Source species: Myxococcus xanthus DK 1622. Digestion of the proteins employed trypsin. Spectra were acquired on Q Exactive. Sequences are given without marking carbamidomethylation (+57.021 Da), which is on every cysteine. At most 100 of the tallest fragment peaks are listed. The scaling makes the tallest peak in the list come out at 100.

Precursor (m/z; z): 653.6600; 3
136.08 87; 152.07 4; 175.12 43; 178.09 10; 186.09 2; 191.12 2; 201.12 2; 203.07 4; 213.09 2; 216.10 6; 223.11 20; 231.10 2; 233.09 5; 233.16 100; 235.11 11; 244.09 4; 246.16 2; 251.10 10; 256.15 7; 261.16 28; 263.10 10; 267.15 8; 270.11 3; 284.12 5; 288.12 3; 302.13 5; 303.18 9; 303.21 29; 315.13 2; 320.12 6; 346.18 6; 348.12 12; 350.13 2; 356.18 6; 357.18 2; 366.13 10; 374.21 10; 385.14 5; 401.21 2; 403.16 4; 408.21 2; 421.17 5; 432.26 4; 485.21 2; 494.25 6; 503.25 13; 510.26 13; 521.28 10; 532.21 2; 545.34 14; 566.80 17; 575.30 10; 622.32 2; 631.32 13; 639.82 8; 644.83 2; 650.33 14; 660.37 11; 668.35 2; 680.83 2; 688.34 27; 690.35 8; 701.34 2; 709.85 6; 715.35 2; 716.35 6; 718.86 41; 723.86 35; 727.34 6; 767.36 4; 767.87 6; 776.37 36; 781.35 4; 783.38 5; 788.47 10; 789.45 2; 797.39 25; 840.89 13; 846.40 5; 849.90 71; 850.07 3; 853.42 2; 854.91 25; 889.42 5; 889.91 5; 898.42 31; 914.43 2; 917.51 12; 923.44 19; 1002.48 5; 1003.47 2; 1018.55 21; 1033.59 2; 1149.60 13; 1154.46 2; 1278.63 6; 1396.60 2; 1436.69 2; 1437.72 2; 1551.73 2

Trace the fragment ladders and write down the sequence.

The precursor ion (m/z 653.6600, charge 3+) has a neutral mass of 1957.958 Da.

y ladder, read from the C-terminal end, beginning with water plus a proton (19.018):
y1 175.12: +156.10 = R
y2 303.21: +128.09 = K
y3 432.26: +129.05 = E
y4 545.34: +113.08 = L/I
y5 660.37: +115.03 = D
y6 788.47: +128.10 = K
y7 917.51: +129.04 = E
y8 1018.55: +101.04 = T
y9 1149.60: +131.05 = M
y10 1278.63: +129.03 = E
y12 1436.69: +158.06 = a gap that may be A + S, or G + T (this step gives no order)
y13 1551.73: +115.04 = D
End of the y ladder to MH+: 407.24 = residues left unassigned

Partial sequence: <407.24>D<158.06>EMTEKDLEKR. Read L as L or I.

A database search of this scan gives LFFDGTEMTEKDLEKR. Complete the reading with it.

407.24 Da is LFF, whose residues add up to 407.221.
158.06 Da is GT, whose residues add up to 158.069.
Calculated mass 1957.946 Da; observed 1957.958 Da.

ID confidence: fairly high
Peaks accounted for:
| m/z | ion |
|---|---|
| 175.12 | y1 |
| 213.09 | internal-TE-H2O |
| 231.10 | internal-TE |
| 233.16 | a2 |
| 235.11 | internal-FD-CO |
| 261.16 | b2 |
| 263.10 | internal-FD |
| 270.11 | internal-GTE-H2O |
| 288.12 | internal-GTE |
| 303.21 | y2 |
| 320.12 | internal-FDG |
| 421.17 | internal-FDGT |
| 432.26 | y3 |
| 545.34 | y4 |
| 566.80 | y9-NH3(2+) |
| 575.30 | y9(2+) |
| 631.32 | y10-NH3(2+) |
| 639.82 | y10(2+) |
| 660.37 | y5 |
| 690.35 | y11(2+) |
| 709.85 | y12-H2O(2+) |
| 718.86 | y12(2+) |
| 767.36 | y13-H2O(2+) |
| 767.87 | y13-NH3(2+) |
| 776.37 | y13(2+) |
| 788.47 | y6 |
| 840.89 | y14-H2O(2+) |
| 849.90 | y14(2+) |
| 914.43 | y15-H2O(2+) |
| 917.51 | y7 |
| 923.44 | y15(2+) |
| 1018.55 | y8 |
| 1149.60 | y9 |
| 1278.63 | y10 |
| 1396.60 | b12-H2O |
| 1436.69 | y12 |
| 1551.73 | y13 |